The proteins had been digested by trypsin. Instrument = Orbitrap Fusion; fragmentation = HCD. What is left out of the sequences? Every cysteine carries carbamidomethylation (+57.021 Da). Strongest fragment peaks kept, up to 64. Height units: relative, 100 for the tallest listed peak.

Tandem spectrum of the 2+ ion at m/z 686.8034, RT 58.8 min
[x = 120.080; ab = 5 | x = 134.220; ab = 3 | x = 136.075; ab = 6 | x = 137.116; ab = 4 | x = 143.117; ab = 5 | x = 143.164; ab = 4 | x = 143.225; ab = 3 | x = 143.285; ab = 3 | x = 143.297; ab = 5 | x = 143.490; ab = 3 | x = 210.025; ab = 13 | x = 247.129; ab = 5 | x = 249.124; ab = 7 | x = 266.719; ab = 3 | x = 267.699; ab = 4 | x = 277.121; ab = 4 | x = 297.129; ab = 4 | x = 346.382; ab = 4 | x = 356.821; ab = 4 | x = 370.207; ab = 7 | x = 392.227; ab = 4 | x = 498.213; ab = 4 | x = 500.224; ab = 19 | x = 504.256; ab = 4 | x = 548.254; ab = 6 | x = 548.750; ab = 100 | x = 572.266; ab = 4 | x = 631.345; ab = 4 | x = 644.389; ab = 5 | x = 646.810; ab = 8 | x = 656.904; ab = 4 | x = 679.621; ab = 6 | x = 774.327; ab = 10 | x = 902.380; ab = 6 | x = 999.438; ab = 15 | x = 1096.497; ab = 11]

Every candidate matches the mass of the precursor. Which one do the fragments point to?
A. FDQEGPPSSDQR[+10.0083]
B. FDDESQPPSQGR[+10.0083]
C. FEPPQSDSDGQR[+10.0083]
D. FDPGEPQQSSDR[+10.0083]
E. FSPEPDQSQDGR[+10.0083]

(C)
b and y ions with a match: 0 for A, 1 for B, 9 for C, 0 for D and 1 for E.

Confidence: very strong
Interpreted peaks:
* 120.080 = F immonium
* 249.124 = a2
* 277.121 = b2
* 370.207 = y3
* 500.224 = y9^2
* 548.750 = y10^2
* 572.266 = y5
* 774.327 = y7
* 902.380 = y8
* 999.438 = y9
* 1096.497 = y10